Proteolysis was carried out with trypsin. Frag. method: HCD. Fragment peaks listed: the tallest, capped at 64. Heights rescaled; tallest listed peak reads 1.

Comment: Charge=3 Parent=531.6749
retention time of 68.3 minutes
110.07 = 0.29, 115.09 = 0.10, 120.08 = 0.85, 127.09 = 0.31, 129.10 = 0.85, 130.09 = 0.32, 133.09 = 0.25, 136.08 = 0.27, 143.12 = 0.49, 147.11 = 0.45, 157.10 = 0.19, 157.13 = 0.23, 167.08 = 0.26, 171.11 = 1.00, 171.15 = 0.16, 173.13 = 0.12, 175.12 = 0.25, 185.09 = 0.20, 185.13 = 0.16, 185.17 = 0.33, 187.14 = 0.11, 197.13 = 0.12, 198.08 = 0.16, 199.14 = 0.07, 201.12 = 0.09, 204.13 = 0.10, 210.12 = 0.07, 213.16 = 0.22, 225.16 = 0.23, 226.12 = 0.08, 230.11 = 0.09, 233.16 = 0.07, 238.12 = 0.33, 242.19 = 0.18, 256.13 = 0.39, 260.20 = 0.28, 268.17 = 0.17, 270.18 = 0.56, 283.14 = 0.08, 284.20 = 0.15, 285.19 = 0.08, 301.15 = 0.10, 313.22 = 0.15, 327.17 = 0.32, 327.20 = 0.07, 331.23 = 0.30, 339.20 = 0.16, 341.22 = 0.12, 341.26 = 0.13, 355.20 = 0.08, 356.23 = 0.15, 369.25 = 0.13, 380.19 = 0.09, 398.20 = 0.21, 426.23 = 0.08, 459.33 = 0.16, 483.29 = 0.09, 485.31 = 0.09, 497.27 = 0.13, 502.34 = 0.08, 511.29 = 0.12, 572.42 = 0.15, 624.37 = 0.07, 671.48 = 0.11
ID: none found
Neutral mass: 1592.003 Da